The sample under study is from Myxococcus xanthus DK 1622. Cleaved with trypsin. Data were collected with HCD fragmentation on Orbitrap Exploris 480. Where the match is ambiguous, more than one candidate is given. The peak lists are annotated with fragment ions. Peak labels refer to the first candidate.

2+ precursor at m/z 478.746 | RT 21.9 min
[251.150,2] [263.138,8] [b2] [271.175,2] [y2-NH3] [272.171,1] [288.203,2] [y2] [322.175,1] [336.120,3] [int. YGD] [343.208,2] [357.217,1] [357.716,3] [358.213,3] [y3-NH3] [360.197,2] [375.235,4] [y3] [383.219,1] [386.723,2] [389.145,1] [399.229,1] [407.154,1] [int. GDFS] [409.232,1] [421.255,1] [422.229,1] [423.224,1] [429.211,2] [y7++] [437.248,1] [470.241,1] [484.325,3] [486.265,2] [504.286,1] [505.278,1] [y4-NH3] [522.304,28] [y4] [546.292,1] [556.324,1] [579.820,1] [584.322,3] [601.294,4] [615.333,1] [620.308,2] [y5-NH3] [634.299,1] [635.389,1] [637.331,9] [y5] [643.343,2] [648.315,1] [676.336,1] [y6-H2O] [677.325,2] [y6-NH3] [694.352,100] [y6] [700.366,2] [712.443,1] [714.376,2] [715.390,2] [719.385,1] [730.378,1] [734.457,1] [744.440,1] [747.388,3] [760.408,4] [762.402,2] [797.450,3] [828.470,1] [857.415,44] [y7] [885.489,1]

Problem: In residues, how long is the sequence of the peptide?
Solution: A total of 8 residues.

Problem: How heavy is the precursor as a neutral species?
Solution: 955.477 Da, obtained as 2 × (m/z − 1.00728).

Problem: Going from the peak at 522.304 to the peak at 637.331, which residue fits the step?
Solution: Spacing 115.027 -> aspartate (D), residue mass 115.027.

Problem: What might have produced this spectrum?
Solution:
1. VYGDFSIR - 99%

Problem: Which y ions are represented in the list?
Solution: y2, y3, y4, y5, y6 and y7.

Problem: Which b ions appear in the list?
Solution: b2.

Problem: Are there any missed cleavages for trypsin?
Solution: No, none.

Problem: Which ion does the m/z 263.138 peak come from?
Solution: m/z 263.138 is labelled b2, which refers to the first 2 residues (VY), charge 1+.